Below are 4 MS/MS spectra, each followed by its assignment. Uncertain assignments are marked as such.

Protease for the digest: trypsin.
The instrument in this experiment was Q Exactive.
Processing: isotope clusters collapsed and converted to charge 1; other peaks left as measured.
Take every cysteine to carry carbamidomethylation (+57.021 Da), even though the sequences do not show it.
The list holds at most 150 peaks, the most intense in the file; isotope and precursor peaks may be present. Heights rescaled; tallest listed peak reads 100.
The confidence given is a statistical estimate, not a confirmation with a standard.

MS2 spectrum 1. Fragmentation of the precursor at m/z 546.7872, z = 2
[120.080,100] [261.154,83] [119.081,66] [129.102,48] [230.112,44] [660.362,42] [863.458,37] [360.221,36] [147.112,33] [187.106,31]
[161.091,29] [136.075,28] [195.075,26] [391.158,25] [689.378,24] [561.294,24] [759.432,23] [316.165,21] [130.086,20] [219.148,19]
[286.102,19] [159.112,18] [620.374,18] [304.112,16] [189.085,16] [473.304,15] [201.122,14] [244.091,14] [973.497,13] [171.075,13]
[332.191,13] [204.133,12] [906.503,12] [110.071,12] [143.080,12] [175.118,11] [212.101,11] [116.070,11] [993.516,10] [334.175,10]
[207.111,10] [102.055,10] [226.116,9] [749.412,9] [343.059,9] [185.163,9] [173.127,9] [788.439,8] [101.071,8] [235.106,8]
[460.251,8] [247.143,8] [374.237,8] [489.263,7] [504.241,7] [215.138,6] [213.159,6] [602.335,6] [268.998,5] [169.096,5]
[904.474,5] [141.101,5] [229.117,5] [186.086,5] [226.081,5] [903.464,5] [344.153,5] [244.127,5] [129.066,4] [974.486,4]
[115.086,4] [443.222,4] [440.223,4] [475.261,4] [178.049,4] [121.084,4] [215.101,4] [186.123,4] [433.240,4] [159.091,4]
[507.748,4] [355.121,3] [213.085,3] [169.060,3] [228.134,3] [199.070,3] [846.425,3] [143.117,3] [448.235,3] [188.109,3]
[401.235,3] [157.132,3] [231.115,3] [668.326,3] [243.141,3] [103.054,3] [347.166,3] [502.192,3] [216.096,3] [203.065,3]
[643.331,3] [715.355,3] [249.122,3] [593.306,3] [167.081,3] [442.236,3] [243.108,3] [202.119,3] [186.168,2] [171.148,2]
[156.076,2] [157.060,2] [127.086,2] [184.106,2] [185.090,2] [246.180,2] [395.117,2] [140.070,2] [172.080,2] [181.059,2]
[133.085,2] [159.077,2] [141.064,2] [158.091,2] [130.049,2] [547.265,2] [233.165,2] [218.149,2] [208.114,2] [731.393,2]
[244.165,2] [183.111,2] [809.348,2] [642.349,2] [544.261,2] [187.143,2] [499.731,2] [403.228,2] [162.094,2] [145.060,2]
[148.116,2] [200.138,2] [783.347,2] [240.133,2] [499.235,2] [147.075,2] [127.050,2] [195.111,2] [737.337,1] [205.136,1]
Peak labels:
mz,ion
261.154,y2
129.102,y1-H2O
147.112,y1
161.091,a2
689.378,y6
130.086,y1-NH3
286.102,b3-H2O
304.112,b3
189.085,b2
171.075,b2-H2O
788.439,y7
374.237,y3
489.263,y4
904.474,y8 M+1
903.464,y8
244.127,y2-NH3
172.080,b2-H2O M+1
162.094,a2 M+1
148.116,y1 M+1
Top hit: TSDVSIDLNK at M+1 (0.90)
Theoretical neutral mass: 1090.5506 Da | Share of listed intensity explained: 24% | Cleavages seen: 7 of 9 | Order taken from the database: T1-S2, S5-I6

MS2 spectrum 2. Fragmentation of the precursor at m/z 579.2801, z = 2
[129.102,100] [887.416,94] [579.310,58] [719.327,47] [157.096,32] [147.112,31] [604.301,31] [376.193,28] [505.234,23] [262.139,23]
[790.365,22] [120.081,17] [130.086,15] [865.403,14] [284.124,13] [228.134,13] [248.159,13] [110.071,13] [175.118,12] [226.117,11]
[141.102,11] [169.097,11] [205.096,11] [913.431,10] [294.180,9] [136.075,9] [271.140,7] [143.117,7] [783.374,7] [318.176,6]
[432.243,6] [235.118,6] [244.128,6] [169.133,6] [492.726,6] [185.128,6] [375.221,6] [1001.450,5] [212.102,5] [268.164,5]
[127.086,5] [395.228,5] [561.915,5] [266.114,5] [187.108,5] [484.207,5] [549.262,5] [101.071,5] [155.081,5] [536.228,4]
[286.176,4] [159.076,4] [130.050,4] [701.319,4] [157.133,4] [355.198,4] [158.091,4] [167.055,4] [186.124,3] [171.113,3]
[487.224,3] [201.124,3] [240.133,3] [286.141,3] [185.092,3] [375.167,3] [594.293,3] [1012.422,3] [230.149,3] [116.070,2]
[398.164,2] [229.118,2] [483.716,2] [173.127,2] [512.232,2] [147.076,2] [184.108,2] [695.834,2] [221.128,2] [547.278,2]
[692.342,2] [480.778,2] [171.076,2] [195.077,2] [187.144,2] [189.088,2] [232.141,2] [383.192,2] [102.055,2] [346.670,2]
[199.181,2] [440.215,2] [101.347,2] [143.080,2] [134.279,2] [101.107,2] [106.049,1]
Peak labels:
mz,ion
129.102,a2
887.416,y9
719.327,y7
157.096,b2
604.301,y6
376.193,y4
505.234,y5
790.365,y8
284.124,internal PAD
175.118,y1
141.102,internal PA-CO
169.097,internal PA
271.140,b3
492.726,y10-NH3^2
1001.450,y10
212.102,internal NP
701.319,y7-H2O
158.091,y1-NH3
487.224,y5-H2O
201.124,internal VE-CO
286.141,internal ADV
398.164,internal NPAD
229.118,internal VE
512.232,internal PADVE
184.108,internal NP-CO
232.141,y2
383.192,internal PADV
102.055,Imm-E
Top hit: GVNPADVEGSGR (0.99)
Theoretical neutral mass: 1156.5473 Da | Share of listed intensity explained: 52% | Cleavages seen: 9 of 11 | Peptide ends: one end was not made by the enzyme | Order taken from the database: G1-V2, G9-S10

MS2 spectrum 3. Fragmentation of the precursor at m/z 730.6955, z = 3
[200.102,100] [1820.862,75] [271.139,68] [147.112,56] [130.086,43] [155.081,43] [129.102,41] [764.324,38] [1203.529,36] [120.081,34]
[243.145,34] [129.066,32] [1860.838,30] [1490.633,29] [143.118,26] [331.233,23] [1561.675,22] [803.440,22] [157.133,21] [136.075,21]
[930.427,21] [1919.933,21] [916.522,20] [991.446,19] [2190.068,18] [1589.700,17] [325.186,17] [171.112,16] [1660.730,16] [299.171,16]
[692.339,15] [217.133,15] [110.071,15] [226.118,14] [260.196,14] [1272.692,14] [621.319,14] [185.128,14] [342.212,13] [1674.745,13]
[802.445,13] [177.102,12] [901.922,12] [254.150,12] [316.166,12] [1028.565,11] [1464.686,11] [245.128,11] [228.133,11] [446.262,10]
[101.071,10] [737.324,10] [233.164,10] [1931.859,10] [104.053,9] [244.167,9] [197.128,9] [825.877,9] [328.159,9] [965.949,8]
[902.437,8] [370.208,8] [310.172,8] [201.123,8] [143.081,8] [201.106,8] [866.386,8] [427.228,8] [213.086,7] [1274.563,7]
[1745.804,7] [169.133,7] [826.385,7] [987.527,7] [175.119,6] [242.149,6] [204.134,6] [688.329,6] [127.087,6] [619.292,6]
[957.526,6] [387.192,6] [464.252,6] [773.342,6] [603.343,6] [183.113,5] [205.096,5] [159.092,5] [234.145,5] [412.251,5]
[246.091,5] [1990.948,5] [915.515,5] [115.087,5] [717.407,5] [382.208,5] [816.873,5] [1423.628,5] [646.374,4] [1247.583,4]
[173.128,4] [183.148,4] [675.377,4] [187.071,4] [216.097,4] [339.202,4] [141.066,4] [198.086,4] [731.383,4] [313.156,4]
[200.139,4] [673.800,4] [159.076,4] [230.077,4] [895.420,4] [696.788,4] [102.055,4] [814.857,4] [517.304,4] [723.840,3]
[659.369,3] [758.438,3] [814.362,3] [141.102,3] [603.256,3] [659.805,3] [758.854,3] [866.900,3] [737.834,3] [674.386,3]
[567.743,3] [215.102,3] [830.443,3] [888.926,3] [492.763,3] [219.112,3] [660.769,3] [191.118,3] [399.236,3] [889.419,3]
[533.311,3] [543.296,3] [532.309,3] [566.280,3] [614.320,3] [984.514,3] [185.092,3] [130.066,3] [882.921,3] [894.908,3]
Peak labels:
mz,ion
200.102,b3
1820.862,y18
271.139,b4
147.112,y1
130.086,y1-NH3
129.102,y1-H2O
764.324,b9
1203.529,b13
243.145,a4
129.066,b2
143.118,internal AV-CO
331.233,y3
157.133,internal IA-CO
1919.933,y19
991.446,b11
2190.068,parent
325.186,internal INP
171.112,internal AV
299.171,internal GAAV
260.196,y2
185.128,internal IA
342.212,a5
901.922,y18-H2O^2
228.133,internal IN
446.262,y4
101.071,a2
825.877,y16^2
370.208,b5
201.123,internal TV
143.081,internal AA
201.106,b3 M+1
427.228,b6
213.086,internal PD
1274.563,b14
826.385,y16^2 M+1
242.149,internal AAV
183.113,internal TV-H2O
115.087,internal AA-CO
717.407,y7
816.873,y16-H2O^2
646.374,y6
173.128,internal TV-CO
187.071,internal DA
200.139,internal IN-CO
159.076,internal DA-CO
215.102,internal VD
399.236,a6
185.092,internal PD-CO
Top hit: AGAAVGIADINPDAAQATVDAIK and a calcium ion in place of two protons (+37.947 Da), position not fixed by the fragments (0.90)

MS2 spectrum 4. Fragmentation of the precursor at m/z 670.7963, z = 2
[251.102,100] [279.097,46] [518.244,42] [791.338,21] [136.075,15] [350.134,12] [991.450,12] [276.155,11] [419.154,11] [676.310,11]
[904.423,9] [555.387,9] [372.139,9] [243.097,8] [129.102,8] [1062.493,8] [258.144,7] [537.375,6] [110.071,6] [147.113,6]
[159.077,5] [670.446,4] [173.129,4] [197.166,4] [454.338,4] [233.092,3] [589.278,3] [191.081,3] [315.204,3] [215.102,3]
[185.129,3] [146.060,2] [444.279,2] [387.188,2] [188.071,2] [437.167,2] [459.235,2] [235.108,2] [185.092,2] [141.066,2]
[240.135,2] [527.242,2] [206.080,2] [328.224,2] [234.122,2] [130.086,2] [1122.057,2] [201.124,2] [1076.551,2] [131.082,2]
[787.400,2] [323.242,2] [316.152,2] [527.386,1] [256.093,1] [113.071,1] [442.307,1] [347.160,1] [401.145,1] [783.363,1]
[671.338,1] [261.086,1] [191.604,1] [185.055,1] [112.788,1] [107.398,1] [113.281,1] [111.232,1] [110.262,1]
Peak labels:
mz,ion
251.102,a2
279.097,b2
518.244,y4
791.338,y7
136.075,Imm-Y
350.134,b3
991.450,y9
276.155,y2
419.154,b4-H2O
676.310,y6
904.423,y8
372.139,internal P[Oxidation]EE
243.097,internal P[Oxidation]E
129.102,y1-H2O
1062.493,y10
258.144,y2-H2O
147.113,y1
159.077,internal AS
173.129,internal SI-CO
589.278,y5
215.102,internal P[Oxidation]E-CO
387.188,y3-H2O
437.167,b4
235.108,internal YA
185.092,internal AP[Oxidation]
141.066,internal AS-H2O
130.086,y1-NH3
201.124,internal SI
131.082,internal AS-CO
316.152,internal SID
261.086,b2-H2O
Top hit: DYASIDSAP[Oxidation]EEK (0.75); none of these (0.25)